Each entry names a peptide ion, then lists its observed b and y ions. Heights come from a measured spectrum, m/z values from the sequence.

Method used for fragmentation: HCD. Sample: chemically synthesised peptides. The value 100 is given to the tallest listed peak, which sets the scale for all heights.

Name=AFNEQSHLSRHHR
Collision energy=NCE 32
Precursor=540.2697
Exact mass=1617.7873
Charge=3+
175.119/7% <y(1)>
219.113/6% <b(2)>
471.760/5% <y(7)^2+>
515.276/13% <y(8)^2+>
579.305/21% <y(9)^2+>
643.827/34% <y(10)^2+>
700.848/100% <y(11)^2+>
774.382/5% <y(12)^2+>
END

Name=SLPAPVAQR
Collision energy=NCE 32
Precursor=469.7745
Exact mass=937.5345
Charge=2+
175.119/5% <y(1)>
201.123/11% <b(2)>
285.672/81% <y(5)^2+>
298.176/4% <b(3)>
303.178/1% <y(2)>
321.190/5% <y(6)^2+>
369.213/1% <b(4)>
369.716/26% <y(7)^2+>
374.215/12% <y(3)>
426.259/1% <y(8)^2+>
473.283/7% <y(4)>
570.336/100% <y(5)>
641.373/17% <y(6)>
738.426/59% <y(7)>
END

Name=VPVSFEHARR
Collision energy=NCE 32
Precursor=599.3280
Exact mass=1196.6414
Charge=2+
175.119/71% <y(1)>
197.128/26% <b(2)>
451.733/9% <y(7)^2+>
501.267/8% <y(8)^2+>
530.297/21% <b(5)>
539.316/13% <y(4)>
549.794/100% <y(9)^2+>
902.459/8% <y(7)>
1001.528/11% <y(8)>
1023.537/26% <b(9)>
END

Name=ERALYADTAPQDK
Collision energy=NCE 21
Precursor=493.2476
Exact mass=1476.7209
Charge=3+
147.113/1% <y(1)>
244.129/4% <y(4)^2+>
262.140/1% <y(2)>
279.648/2% <y(5)^2+>
286.151/1% <b(2)>
317.171/1% <b(5)^2+>
330.172/2% <y(6)^2+>
352.690/3% <b(6)^2+>
357.188/1% <b(3)>
387.685/2% <y(7)^2+>
390.198/1% <y(3)>
410.203/3% <b(7)^2+>
423.204/1% <y(8)^2+>
460.727/12% <b(8)^2+>
470.272/8% <b(4)>
487.251/100% <y(4)>
496.246/2% <b(9)^2+>
504.735/1% <y(9)^2+>
558.288/11% <y(5)>
633.336/13% <b(5)>
659.336/10% <y(6)>
704.373/8% <b(6)>
774.363/9% <y(7)>
819.400/7% <b(7)>
845.400/3% <y(8)>
920.447/4% <b(8)>
991.484/2% <b(9)>
1008.463/1% <y(9)>
END